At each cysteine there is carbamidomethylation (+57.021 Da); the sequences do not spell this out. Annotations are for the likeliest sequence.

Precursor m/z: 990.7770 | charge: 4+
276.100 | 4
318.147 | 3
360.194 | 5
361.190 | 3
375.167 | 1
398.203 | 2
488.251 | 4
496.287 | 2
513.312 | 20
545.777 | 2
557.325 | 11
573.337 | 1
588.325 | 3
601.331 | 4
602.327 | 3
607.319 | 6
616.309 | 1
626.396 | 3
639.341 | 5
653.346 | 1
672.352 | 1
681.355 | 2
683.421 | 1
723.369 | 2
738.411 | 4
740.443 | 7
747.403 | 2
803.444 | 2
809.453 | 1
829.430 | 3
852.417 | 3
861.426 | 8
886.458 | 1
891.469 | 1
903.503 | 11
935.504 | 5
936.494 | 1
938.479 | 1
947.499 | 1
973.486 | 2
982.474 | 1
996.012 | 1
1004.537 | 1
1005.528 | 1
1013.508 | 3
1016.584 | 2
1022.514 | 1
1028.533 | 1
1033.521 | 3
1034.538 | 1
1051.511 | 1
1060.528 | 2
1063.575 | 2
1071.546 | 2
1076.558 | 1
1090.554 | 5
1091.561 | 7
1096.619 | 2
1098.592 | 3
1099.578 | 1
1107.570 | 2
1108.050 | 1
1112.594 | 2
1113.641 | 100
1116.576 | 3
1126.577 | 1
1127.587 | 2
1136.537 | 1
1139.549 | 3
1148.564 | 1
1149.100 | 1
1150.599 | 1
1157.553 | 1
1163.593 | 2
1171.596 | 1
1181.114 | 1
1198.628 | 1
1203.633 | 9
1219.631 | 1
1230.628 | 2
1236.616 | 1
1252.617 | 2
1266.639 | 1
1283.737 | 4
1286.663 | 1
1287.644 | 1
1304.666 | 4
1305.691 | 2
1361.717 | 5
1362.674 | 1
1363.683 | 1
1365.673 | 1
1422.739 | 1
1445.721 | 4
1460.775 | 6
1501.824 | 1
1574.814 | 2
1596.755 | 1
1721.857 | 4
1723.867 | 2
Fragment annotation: 513.312 -> y4+, 626.396 -> y5+, 740.443 -> y6+, 903.503 -> y7+, 1016.584 -> y8+, 1113.641 -> y9+, 557.325 -> y9++, 1283.737 -> y11+, 1501.824 -> y13+, 607.319 -> b5+, 803.444 -> b7+, 1033.521 -> b9+, 1090.554 -> b10+, 545.777 -> b10++, 1203.633 -> b11+, 602.327 -> b11++, 1304.666 -> b12+, 1361.717 -> b13+, 681.355 -> b13++, 1460.775 -> b14+, 1574.814 -> b15+, 1721.857 -> b16+, 861.426 -> b16++, 996.012 -> b19++, 1116.576 -> b21++, 496.287 -> y4-NH3+, 1096.619 -> y9-NH3+, 1286.663 -> b12-H2O+, 1287.644 -> b12-NH3+, 672.352 -> b13-H2O++, 852.417 -> b16-H2O++, 1051.511 -> b20-NH3++, 1107.570 -> b21-H2O++, 1108.050 -> b21-NH3++, 1171.596 -> b22-H2O++, 276.100 -> int. AM(ox)G, 318.147 -> int. VAM(ox), 375.167 -> int. VAM(ox)G, 398.203 -> int. PATQ, 488.251 -> int. PLYN, 601.331 -> int. PLYNI, 1091.561 -> b10+ isotope
What it could be:
1. LQVEHPVTEGITGVNM(ox)PATQLQVAM(ox)GIPLYNIPQIR (99%)
PTMs: oxidation on M16 and oxidation on M25 | Formula: C175H287N47O53S2 | Theoretical neutral mass: 3959.0649 Da | Mass error: +3.5 ppm | Backbone bonds with an ion: 20 of 35 | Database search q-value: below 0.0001

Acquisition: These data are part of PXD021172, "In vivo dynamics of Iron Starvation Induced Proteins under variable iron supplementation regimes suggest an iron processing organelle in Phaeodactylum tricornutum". Biological source: Phaeodactylum tricornutum. Sample details: material: cells. The digest was prepared with trypsin. Instrument for these spectra: Q Exactive Plus.